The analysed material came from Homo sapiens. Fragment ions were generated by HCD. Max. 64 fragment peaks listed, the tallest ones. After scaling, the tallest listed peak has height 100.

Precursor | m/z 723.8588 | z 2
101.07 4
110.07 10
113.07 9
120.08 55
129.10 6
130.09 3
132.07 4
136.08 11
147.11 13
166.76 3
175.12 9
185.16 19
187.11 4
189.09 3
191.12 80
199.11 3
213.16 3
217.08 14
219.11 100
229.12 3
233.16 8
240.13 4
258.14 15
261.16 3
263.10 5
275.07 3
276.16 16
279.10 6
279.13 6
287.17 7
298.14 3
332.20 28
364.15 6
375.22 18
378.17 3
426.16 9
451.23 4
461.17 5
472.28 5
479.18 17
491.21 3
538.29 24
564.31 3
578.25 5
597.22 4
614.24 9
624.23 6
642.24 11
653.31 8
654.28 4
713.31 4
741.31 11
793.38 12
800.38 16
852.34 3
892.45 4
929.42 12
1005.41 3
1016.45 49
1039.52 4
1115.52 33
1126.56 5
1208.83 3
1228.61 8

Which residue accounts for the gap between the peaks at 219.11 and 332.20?
That is a gap of 113.09, so it matches leucine or isoleucine (L/I) (residue mass 113.08).

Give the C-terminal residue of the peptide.
Lysine, symbol K.

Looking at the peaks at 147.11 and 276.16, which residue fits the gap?
They sit 129.05 apart, and that matches glutamate (E) (residue mass 129.04).

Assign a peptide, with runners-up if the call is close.
AFIVSEFDYVEK, confident

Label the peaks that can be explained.
y(1)+ at 147.11, y(2)+ at 276.16, y(3)+ at 375.22, y(4)+ at 538.29, y(5)+ at 653.31, y(6)+ at 800.38, y(7)+ at 929.42, y(8)+ at 1016.45, y(9)+ at 1115.52, y(10)+ at 1228.61, b(2)+ at 219.11, b(3)+ at 332.20, y(1)-H2O+ at 129.10, y(1)-NH3+ at 130.09, y(2)-H2O+ at 258.14, a(2)+ at 191.12, int. IV-CO at 185.16, int. VS at 187.11, int. SE-CO at 189.09, int. IV at 213.16, int. SE at 217.08, int. VE at 229.12, int. FI-CO at 233.16, int. FI at 261.16, int. FD at 263.10, int. DY at 279.10, int. SEF at 364.15, int. DYV at 378.17, int. FDY at 426.16, int. SEFD at 479.18, imm(F) at 120.08, imm(Y) at 136.08

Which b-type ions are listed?
b2 and b3.